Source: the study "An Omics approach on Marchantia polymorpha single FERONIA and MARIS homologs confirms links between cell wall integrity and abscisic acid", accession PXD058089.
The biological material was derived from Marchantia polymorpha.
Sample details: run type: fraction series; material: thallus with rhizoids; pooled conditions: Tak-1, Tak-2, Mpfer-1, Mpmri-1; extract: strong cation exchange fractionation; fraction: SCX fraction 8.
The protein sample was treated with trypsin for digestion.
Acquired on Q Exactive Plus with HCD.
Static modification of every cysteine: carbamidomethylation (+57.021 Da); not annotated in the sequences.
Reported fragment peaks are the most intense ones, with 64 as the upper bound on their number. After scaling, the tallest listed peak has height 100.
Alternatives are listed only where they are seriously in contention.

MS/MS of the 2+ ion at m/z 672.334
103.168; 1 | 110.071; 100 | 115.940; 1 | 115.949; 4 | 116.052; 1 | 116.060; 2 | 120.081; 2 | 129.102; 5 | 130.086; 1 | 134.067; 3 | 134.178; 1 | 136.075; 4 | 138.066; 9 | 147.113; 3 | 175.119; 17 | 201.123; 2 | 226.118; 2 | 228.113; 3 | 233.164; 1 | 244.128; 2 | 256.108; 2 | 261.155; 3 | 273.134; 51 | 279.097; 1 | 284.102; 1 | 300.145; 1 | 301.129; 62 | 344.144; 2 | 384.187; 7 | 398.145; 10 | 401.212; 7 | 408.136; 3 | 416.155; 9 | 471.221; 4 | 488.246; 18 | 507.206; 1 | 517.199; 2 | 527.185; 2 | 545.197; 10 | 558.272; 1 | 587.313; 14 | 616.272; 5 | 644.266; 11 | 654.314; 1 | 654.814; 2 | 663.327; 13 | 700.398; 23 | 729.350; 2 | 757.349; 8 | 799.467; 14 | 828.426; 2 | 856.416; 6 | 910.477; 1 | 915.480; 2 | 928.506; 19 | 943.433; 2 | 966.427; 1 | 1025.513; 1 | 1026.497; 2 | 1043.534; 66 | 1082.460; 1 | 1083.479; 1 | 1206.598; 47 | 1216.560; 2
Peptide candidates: {"HYDEVLVSPER": "secure, 99%"}
Modifications: none; Chemical formula: C59H90N16O20; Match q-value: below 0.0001; Residues whose order the peaks leave open: P9-E10
Peak annotations:
103.168; 1 <unassigned> | 110.071; 100 <Imm-H> | 115.940; 1 <unassigned> | 115.949; 4 <unassigned> | 116.052; 1 <unassigned> | 116.060; 2 <unassigned> | 120.081; 2 <unassigned> | 129.102; 5 <unassigned> | 130.086; 1 <unassigned> | 134.067; 3 <unassigned> | 134.178; 1 <unassigned> | 136.075; 4 <Imm-Y> | 138.066; 9 <unassigned> | 147.113; 3 <unassigned> | 175.119; 17 <y1> | 201.123; 2 <unassigned> | 226.118; 2 <unassigned> | 228.113; 3 <unassigned> | 233.164; 1 <unassigned> | 244.128; 2 <unassigned> | 256.108; 2 <unassigned> | 261.155; 3 <unassigned> | 273.134; 51 <a2> | 279.097; 1 <internal-YD> | 284.102; 1 <unassigned> | 300.145; 1 <unassigned> | 301.129; 62 <b2> | 344.144; 2 <internal-DEV> | 384.187; 7 <y3-NH3> | 398.145; 10 <b3-H2O> | 401.212; 7 <y3> | 408.136; 3 <internal-YDE> | 416.155; 9 <b3> | 471.221; 4 <y4-NH3> | 488.246; 18 <y4> | 507.206; 1 <internal-YDEV> | 517.199; 2 <a4> | 527.185; 2 <b4-H2O> | 545.197; 10 <b4> | 558.272; 1 <unassigned> | 587.313; 14 <y5> | 616.272; 5 <a5> | 644.266; 11 <b5> | 654.314; 1 <unassigned> | 654.814; 2 <unassigned> | 663.327; 13 <p-H2O++> | 700.398; 23 <y6> | 729.350; 2 <a6> | 757.349; 8 <b6> | 799.467; 14 <y7> | 828.426; 2 <a7> | 856.416; 6 <b7> | 910.477; 1 <unassigned> | 915.480; 2 <unassigned> | 928.506; 19 <y8> | 943.433; 2 <unassigned> | 966.427; 1 <unassigned> | 1025.513; 1 <unassigned> | 1026.497; 2 <unassigned> | 1043.534; 66 <y9> | 1082.460; 1 <unassigned> | 1083.479; 1 <unassigned> | 1206.598; 47 <y10> | 1216.560; 2 <unassigned>